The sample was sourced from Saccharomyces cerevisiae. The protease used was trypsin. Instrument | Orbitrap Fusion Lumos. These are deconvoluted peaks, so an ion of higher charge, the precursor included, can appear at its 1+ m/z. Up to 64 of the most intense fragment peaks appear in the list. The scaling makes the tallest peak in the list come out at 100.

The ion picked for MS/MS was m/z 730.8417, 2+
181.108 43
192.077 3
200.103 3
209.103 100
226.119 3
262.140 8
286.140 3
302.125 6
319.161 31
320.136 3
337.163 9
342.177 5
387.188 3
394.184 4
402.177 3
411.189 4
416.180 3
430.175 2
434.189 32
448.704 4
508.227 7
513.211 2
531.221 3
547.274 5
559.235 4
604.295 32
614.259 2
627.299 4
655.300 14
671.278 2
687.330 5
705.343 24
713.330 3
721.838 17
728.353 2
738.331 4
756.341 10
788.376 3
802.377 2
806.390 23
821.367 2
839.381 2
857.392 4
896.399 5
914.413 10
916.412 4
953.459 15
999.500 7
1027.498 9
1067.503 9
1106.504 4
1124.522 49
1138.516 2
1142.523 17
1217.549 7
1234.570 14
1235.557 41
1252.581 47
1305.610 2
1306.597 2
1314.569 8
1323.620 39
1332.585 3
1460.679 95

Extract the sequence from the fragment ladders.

The precursor's neutral mass is 1459.669 Da, given m/z 730.8417 and charge 2+.

y series (read from the C-terminus; start 19.018, water plus a proton):
y2 262.140: +243.122 = a gap that fits D + K, or R + S (order open)
y3 319.161: +57.021 = G
y4 434.189: +115.028 = D
y5 547.274: +113.085 = L/I
y6 604.295: +57.021 = G
y7 705.343: +101.048 = T
y8 806.390: +101.047 = T
y9 953.459: +147.069 = F
y10 1067.503: +114.044 = N
y11 1124.522: +57.019 = G
y12 1252.581: +128.059 = Q
y13 1323.620: +71.039 = A
Step from the last y ion to MH+: 137.06 = H

b series, read from the N-terminus, beginning at a proton (1.007):
b2 209.103: +208.096 = a gap that fits A + H (order open)
b3 337.163: +128.060 = Q
b4 394.184: +57.021 = G
b5 508.227: +114.043 = N
b6 655.300: +147.073 = F
b7 756.341: +101.041 = T
b8 857.392: +101.051 = T
b9 914.413: +57.021 = G
b10 1027.498: +113.085 = L/I
b11 1142.523: +115.025 = D
b13 1314.569: +172.046 = a gap that fits D + G (order open)
From the end of the b ladder to the whole peptide (MH+, less water): 128.10 = K

b 1314.569 plus y 262.140 differs from the neutral mass plus two protons by 115.03 = D

This spectrum was matched to HAQGNFTTGIDGDK, which has a computed mass of 1459.669 Da. Caveat: nothing in these steps tells L from I.

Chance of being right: 0.99
Identified fragments:
209.103  b2
1460.679  precursor
1124.522  y11
1252.581  y12
181.108  a2
1235.557  y12-NH3
1323.620  y13
434.189  y4
604.295  y6
319.161  y3
705.343  y7
806.390  y8
1142.523  b11
721.838  precursor-H2O 2+
953.459  y9
1234.570  y12-H2O
655.300  b6
756.341  b7
914.413  b9
337.163  b3
1067.503  y10
1027.498  b10
262.140  y2
1314.569  b13
508.227  b5
999.500  a10
547.274  y5
896.399  b9-H2O
687.330  y7-H2O
627.299  a6
1106.504  y11-H2O
857.392  b8
738.331  b7-H2O
394.184  b4
448.704  b9-H2O 2+
387.188  internal TGID
416.180  y4-H2O
200.103  internal AQ
788.376  y8-H2O
286.140  internal GID
320.136  b3-NH3
728.353  a7
839.381  b8-H2O
1306.597  y13-NH3
1305.610  y13-H2O